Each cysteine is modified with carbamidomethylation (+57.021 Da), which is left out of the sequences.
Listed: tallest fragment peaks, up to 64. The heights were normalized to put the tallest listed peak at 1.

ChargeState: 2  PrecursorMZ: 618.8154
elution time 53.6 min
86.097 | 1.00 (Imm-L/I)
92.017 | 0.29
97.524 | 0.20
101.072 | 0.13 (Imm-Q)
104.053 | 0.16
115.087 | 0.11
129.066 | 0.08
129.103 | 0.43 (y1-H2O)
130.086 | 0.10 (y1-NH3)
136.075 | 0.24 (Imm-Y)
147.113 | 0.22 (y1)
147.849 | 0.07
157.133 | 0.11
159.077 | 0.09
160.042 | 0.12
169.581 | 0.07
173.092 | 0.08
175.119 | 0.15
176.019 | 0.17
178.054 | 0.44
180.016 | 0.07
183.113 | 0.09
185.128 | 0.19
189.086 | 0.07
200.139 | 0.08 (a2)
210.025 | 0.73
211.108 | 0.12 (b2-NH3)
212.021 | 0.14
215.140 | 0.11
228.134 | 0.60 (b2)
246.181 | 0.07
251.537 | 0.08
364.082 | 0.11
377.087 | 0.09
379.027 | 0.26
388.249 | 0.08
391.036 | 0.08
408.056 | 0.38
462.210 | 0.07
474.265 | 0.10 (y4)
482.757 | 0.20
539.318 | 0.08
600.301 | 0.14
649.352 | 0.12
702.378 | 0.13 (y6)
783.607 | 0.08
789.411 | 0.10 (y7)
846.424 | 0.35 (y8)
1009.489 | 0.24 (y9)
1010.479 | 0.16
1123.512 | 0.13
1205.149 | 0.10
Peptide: INYGSEVAQQK - very strong, 99%
Mods: none; Calculated monoisotopic mass: 1235.6146 Da; Error: +1.3 ppm; Bonds covered: 6 of 10; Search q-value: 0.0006; Observed mass: 1235.616 Da; Order taken from the database: I1-N2, E6-V7, A8-Q10

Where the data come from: Material from Arabidopsis thaliana was analysed. Protease: trypsin. The peptides were measured on Q Exactive Plus.